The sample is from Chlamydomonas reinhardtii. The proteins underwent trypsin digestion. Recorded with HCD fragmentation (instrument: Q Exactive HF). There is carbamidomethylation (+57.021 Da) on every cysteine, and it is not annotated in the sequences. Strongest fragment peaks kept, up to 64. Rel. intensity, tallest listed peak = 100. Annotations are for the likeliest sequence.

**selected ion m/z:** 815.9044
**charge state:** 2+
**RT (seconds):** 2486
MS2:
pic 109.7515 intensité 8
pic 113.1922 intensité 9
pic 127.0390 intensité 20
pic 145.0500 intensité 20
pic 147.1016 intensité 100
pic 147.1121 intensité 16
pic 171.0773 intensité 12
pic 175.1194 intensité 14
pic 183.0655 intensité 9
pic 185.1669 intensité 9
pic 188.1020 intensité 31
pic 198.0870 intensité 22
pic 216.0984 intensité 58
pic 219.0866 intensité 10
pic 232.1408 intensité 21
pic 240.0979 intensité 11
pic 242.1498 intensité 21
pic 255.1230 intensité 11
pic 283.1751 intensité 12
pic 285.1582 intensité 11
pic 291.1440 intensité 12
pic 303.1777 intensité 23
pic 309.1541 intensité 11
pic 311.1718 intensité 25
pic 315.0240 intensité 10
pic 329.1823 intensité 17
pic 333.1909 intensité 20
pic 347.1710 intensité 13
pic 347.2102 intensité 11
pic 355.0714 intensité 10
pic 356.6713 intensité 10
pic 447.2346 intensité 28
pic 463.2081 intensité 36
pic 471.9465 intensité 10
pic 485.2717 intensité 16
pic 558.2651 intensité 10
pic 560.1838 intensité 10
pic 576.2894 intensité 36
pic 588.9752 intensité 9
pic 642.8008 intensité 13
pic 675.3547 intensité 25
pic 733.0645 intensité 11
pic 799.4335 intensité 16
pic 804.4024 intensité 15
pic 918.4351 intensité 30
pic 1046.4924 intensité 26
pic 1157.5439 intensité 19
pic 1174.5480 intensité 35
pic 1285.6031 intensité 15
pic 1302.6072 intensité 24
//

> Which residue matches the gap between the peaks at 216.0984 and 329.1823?
The residue matching the gap of 113.0839 is leucine or isoleucine (L/I), residue mass 113.0841.

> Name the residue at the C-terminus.
Arginine, i.e. R.

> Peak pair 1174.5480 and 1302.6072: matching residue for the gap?
Observed difference: 128.0592. Matching residue: glutamine (Q). Residue mass: 128.0586.

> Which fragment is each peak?
y(1)+ (175.12); a(2)+ (188.10); b(2)-H2O+ (198.09); b(2)+ (216.10); y(2)+ (232.14); LQ internal (242.15); y(3)+ (303.18); b(3)-H2O+ (311.17); b(3)+ (329.18); y(4)+ (463.21); y(5)+ (576.29); y(11)-H2O++ (642.80); y(6)+ (675.35); y(7)+ (804.40); y(8)+ (918.44); y(9)+ (1046.49); y(10)-NH3+ (1157.54); y(10)+ (1174.55); y(11)-NH3+ (1285.60); y(11)+ (1302.61)

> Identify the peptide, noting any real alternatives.
NTLQQQNEVLCAGR [very strong, 99%]

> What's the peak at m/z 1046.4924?
m/z 1046.4924 is due to y(9)+, that is, the last 9 residues (QNEVLCAGR), charge 1+.

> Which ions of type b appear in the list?
b2 and b3.

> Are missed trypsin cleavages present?
It has none.

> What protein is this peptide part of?
Cytoplasmic dynein 2 heavy chain 1 (DHC1B, Q9SMH5), residues 1572 to 1585 (other genes whose proteins hold it: 1).